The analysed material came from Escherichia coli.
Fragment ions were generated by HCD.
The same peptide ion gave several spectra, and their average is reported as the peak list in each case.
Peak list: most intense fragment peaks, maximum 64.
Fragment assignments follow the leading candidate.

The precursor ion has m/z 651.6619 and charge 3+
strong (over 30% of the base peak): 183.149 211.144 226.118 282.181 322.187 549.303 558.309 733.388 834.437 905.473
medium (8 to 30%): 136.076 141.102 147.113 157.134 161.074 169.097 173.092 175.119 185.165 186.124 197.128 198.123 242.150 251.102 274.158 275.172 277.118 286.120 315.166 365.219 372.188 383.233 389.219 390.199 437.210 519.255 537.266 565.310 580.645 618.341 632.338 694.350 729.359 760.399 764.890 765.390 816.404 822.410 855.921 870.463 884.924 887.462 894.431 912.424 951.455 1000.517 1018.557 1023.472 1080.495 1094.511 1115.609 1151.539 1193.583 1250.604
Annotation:
175.119 y1
226.118 b2-NH3
322.187 y2
372.188 b3
389.219 internal FIQ
390.199 internal EFI
437.210 y3
519.255 b4
565.310 y4
632.338 b5
694.350 y5
760.399 b6
765.390 y6
816.404 b14++
855.921 y14++
894.431 y7
1023.472 y8
1094.511 y9
1193.583 y10
Possible sequences:
1. (cam)-GKEFIQVAEEAEKDFR	0.85
2. GK(cam)EFIQVAEEAEKDFR	0.10
3. GKE(cam)FIQVAEEAEKDFR	0.05
Calculated mass: 1951.9640 Da | Bonds covered: 14 of 15 | Residues the ladder does not order: G1-K2